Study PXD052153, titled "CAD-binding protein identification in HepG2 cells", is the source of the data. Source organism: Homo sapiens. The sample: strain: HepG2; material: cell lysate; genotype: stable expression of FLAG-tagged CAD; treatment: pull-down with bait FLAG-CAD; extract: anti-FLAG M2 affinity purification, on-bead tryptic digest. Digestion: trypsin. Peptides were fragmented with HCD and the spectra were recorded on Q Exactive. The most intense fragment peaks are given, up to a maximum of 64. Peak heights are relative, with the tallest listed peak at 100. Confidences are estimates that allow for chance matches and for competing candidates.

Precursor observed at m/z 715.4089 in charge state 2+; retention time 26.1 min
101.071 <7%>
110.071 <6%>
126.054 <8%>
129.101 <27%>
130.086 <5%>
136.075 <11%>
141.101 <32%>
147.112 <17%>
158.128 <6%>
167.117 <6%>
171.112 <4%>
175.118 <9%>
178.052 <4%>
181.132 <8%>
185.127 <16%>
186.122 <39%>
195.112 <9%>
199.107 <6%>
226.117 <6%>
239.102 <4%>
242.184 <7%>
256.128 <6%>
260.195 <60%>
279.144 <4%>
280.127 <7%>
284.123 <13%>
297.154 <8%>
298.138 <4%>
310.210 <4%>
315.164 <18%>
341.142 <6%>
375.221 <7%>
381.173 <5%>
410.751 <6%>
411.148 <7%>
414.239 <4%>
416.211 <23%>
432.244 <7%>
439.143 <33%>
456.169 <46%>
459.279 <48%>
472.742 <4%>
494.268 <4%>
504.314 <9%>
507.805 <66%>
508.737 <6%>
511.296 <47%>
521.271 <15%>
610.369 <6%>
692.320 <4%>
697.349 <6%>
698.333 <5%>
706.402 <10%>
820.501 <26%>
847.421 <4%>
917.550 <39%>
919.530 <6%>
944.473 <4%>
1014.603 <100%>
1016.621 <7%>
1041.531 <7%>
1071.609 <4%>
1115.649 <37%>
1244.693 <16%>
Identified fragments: 175.12 y1, 414.24 y4, 511.30 y5, 610.37 y6, 820.50 y8, 410.75 y8^2+, 917.55 y9, 459.28 y9^2+, 1014.60 y10, 507.81 y10^2+, 1115.65 y11, 1244.69 y12, 315.16 b2, 416.21 b3, 494.27 y5-NH3, 297.15 b2-H2O, 298.14 b2-NH3, 158.13 a1, 706.40 parent-H2O^2+, 167.12 PP-CO internal, 171.11 TP-CO internal, 195.11 PP internal, 199.11 TP internal, 310.21 PLV internal, 504.31 PPPLV internal
Shortlist:
  K[Carbamidomethyl]ETPPPLVPPAAR (0.45)
  [Carbamidomethyl]-KETPPPLVPPAAR (0.45)
Same sequence; the site is what is uncertain.
Protein match: Methylosome protein WDR77 (WDR77, Q9BQA1) | Protein positions: 3-15 | Taxon: Homo sapiens | Measured neutral mass: 1428.803 Da